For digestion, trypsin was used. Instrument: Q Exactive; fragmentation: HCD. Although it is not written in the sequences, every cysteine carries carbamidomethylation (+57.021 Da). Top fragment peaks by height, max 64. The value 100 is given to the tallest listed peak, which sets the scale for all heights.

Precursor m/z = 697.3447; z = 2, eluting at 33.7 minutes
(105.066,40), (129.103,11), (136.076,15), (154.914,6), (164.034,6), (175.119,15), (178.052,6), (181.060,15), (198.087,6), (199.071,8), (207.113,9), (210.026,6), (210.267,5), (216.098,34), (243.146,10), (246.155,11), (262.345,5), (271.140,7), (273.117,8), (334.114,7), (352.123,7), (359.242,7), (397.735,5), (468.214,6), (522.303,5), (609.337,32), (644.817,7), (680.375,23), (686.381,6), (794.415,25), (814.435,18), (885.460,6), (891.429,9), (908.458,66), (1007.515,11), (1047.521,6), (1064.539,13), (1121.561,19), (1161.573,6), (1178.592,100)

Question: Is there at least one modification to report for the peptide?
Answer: Modifications to report: none.

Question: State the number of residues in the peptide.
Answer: 14 residues long.

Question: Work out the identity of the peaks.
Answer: 175.119 is y1 +R, 246.155 is y2 +A, 359.242 is y3 +L, 522.303 is y4 +Y, 609.337 is y5 +S, 680.375 is y6 +A, 794.415 is y7 +N, 908.458 is y8 +N, 1007.515 is y9 +V, 1064.539 is y10 +G, 1121.561 is y11 +G, 1178.592 is y12 +G, 216.098 is b2 +SQ, 273.117 is b3 +G, 891.429 is y8-NH3, 1047.521 is y10-NH3, 1161.573 is y12-NH3, 644.817 is y13-H2O++, 198.087 is b2-H2O, 199.071 is b2-NH3, 468.214 is b6-H2O, 271.140 is internal GVN, 136.076 is Imm-Y

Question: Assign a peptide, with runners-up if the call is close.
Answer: SQGGGVNNASYLAR, confident, 99%

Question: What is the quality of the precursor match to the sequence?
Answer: The m/z calculates to 697.3446, so the error is +0.2 ppm.